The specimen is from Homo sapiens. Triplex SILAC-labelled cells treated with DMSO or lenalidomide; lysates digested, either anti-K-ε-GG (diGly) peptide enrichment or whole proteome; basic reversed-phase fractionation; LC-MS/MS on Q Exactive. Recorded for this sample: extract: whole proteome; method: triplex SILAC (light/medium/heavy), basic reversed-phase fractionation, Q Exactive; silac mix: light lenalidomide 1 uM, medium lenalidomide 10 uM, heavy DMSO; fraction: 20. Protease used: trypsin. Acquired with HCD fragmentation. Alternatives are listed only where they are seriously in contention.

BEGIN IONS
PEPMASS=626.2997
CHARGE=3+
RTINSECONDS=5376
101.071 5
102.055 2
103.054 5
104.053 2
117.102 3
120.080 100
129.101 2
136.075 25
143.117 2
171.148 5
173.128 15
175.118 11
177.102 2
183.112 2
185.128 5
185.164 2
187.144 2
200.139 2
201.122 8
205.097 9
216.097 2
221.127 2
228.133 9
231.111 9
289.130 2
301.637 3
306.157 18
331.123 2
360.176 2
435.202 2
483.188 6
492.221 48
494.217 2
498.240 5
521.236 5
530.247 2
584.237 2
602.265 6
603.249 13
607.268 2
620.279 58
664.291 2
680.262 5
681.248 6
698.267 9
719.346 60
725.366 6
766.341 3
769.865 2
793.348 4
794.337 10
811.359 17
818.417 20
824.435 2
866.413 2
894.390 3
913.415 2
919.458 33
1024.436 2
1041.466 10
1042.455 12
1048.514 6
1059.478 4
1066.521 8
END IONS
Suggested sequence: FGYDTNLFTVVQGEMR
Estimated confidence: 0.99
Formula: C84H125N21O26S | Monoisotopic mass: 1875.8825 Da | Precursor error: -2.8 ppm | Intensity explained: 88% | Protein: Centrosomal protein of 170 kDa (CEP170, Q5SW79) | Location: 89-104 | Species: Homo sapiens | Residues the ladder does not order: F1-G2, Y3-D4
Fragment matches:
y_1 175.118
y_2 306.157
y_3 435.202
y_4 492.221
y_5 620.279
y_6 719.346
y_6 2+ 360.176
y_7 818.417
y_8 919.458
y_9 1066.521
b_2 205.097
b_4 483.188
b_5 584.237
b_6 698.267
b_7 811.359
b_9 1059.478
y_2-NH3 289.130
y_5-H2O 602.265
y_5-NH3 603.249
y_5-H2O 2+ 301.637
y_9-H2O 1048.514
b_6-H2O 680.262
b_6-NH3 681.248
b_7-H2O 793.348
b_7-NH3 794.337
b_9-H2O 1041.466
b_9-NH3 1042.455
a_2 177.102
TV-CO internal 173.128
TV-H2O internal 183.112
NL-CO internal 200.139
TV internal 201.122
TN internal 216.097
NL internal 228.133
DTN internal 331.123
Q immonium 101.071
E immonium 102.055
M immonium 104.053
F immonium 120.080
Y immonium 136.075